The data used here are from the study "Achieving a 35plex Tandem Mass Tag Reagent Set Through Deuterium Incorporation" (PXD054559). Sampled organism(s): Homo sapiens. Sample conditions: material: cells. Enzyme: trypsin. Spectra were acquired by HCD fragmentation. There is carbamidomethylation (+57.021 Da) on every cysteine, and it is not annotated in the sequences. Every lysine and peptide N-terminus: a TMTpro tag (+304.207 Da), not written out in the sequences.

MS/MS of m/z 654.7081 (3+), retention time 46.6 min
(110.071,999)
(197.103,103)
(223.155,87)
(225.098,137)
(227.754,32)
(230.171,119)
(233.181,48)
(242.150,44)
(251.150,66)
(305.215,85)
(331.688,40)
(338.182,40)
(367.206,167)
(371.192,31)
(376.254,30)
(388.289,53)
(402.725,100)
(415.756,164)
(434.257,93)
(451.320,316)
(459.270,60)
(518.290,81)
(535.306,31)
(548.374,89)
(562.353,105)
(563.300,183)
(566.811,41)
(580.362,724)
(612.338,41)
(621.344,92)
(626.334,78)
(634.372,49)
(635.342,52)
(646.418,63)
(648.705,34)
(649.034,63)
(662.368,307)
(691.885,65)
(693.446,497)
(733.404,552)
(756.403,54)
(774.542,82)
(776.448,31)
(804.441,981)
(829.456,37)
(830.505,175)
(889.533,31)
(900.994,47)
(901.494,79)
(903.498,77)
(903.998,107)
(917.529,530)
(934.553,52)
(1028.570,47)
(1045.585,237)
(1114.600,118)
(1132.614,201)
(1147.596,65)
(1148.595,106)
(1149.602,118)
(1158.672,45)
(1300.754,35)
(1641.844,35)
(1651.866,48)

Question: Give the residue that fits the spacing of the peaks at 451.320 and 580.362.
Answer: For a gap of 129.042, the match is glutamate (E), with residue mass 129.043.

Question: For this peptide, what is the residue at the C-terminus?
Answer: K, that is, lysine.

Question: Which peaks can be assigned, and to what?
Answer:
y1+ 451.320
y2+ 580.362
y3+ 693.446
y4+ 830.505
y4++ 415.756
y5++ 459.270
y7+ 1158.672
y9+ 1300.754
b1+ 434.257
b2+ 563.300
b3+ 662.368
b4+ 733.404
b5+ 804.441
b6+ 917.529
b7+ 1045.585
b8+ 1132.614
b9++ 635.342
b10++ 691.885
b11++ 756.403
y2-H2O+ 562.353
b8-H2O+ 1114.600
b9-H2O++ 626.334
a2+ 535.306
a3+ 634.372
a5+ 776.448
a6+ 889.533
prec-H2O+++ 648.705
prec-NH3+++ 649.034
int(SH-CO) 197.103
int(HI-CO) 223.155
int(SH) 225.098
int(LQ) 242.150
int(HI) 251.150
int(SHI) 338.182
int(EVAA) 371.192
H immonium 110.071
tag ion 305.215

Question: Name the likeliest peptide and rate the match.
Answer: EEVAALQSHIEK
Conf.: secure

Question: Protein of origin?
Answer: GRIP and coiled-coil domain-containing protein 1 (GCC1, Q96CN9), residues 697 to 708.

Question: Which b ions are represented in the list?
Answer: b1, b2, b3, b4, b5, b6, b7, b8, b9, b10 and b11.

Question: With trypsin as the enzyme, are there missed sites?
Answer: Count: 0.

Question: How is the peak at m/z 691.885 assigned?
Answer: For m/z 691.885, the assignment is b10++: the first 10 residues (EEVAALQSHI), charge 2+.